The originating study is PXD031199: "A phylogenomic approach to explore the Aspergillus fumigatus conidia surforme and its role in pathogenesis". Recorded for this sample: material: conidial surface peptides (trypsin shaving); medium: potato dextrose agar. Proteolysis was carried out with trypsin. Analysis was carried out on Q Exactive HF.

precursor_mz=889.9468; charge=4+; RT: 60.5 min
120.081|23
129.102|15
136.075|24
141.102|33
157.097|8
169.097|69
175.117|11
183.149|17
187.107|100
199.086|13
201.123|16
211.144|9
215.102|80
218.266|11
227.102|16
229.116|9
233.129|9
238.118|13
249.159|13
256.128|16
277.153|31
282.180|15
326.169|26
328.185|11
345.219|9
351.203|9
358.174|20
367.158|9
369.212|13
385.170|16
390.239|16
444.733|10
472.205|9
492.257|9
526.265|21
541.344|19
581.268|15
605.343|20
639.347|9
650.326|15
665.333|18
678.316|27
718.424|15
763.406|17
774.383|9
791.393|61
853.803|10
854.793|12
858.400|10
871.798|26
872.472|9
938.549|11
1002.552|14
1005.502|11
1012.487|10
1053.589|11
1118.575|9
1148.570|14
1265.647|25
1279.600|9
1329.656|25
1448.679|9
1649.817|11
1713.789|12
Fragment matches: 175.117 (y1); 345.219 (y3); 492.257 (y4); 605.343 (y5); 718.424 (y6); 1002.552 (y8); 1329.656 (y11); 665.333 (y11++); 215.102 (b2); 328.185 (b3); 1005.502 (b9); 1118.575 (b10); 238.118 (y4-NH3++); 541.344 (y5-CH4SO); 351.203 (y6-NH3++); 938.549 (y8-CH4SO); 1649.817 (y15-CH4SO); 187.107 (a2); 256.128 (internal SPA); 282.180 (internal PAI); 326.169 (internal PLD); 358.174 (internal PPY); 369.212 (internal PAIS); 385.170 (internal PASE); 526.265 (internal PPYPA); 639.347 (internal PPYPAI); 678.316 (internal PLDTNH); 120.081 (imm F); 136.075 (imm Y)
Sequences that fit:
  DVIPLDTNHLPPYPAISPASEPDDFHILM(+15.99)LGR, 90%
Chemical formula: C161H246N40O49S
Bond coverage: 11 of 31
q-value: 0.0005
Protein match: Laccase abr2 (abr2, E9RBR0)
Position in protein: 387-418
Residues whose order the peaks leave open: D1-V2, P4-H9, P11-E21, P22-D24, F25-H26, L30-G31